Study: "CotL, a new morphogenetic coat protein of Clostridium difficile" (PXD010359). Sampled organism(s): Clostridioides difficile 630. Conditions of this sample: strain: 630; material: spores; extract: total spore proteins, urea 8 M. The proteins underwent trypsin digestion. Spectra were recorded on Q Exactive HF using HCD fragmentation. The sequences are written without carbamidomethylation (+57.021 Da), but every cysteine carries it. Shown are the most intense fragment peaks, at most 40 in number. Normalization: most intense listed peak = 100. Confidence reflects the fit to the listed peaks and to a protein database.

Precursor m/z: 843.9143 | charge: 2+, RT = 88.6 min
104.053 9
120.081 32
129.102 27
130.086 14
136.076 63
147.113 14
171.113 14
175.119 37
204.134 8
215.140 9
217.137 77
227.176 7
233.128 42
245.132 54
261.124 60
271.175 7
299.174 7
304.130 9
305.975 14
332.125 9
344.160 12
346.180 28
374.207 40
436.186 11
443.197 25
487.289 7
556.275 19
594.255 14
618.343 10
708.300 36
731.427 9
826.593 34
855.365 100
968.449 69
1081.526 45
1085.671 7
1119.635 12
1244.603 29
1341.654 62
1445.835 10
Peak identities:
104.053,M immonium
120.081,F immonium
129.102,y1-H2O+
130.086,y1-NH3+
136.076,Y immonium
147.113,y1+
215.140,internal-LT
217.137,a2+
227.176,internal-LI
233.128,internal-PY-CO
245.132,b2+
261.124,internal-PY
346.180,b3+
374.207,internal-PYL
436.186,y3+
487.289,internal-PYLI
594.255,y5+
708.300,y6+
855.365,y7+
968.449,y8+
1081.526,y9+
1244.603,y10+
1341.654,y11+
ID: MLTPYLIFNGTCEK
Confidence in the match: very strong, 99%
Mods: only the fixed ones; Calculated monoisotopic mass: 1685.8157 Da; Explained intensity: 78%; Cleavages seen: 10 of 13; Protein match: PhnB-like domain-containing protein (CD630_36180, Q181M0); Position in protein: 3-16; Order not shown by the fragments: M1-L2, G10-T11, C12-E13